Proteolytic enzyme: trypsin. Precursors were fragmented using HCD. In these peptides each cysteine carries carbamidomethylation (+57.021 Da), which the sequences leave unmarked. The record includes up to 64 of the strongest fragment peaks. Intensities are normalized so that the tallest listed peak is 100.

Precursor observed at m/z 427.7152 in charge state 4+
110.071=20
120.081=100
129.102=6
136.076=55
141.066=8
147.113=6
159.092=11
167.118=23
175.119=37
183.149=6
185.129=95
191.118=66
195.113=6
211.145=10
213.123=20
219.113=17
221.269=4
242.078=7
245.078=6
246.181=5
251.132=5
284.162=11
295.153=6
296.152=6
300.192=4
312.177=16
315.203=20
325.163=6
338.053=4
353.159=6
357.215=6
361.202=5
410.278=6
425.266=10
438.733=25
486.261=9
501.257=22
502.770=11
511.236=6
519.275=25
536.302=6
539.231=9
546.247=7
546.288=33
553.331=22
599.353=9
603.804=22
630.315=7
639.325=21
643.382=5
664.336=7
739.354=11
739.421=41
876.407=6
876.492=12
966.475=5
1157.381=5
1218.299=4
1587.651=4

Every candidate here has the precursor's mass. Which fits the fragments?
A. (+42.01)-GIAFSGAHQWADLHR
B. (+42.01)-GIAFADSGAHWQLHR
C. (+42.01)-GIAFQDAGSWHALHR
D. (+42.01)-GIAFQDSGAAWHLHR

It's B: (+42.01)-GIAFADSGAHWQLHR. b and y ions that find a matching peak: 5 for A, 9 for B, 5 for C and 5 for D.

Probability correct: 0.99
Explained peaks: 110.071 [Imm-H] | 120.081 [Imm-F] | 159.092 [Imm-W] | 175.119 [y1] | 185.129 [a2] | 191.118 [internal-AF-CO] | 195.113 [b2-H2O] | 213.123 [b2] | 219.113 [internal-AF] | 284.162 [b3] | 295.153 [y2-NH3] | 312.177 [y2] | 353.159 [internal-SGAH] | 425.266 [y3] | 438.733 [y6^2] | 502.770 [y8^2] | 536.302 [y4-NH3] | 546.288 [y9^2] | 553.331 [y4] | 630.315 [y11-H2O^2] | 739.354 [y13-H2O^2]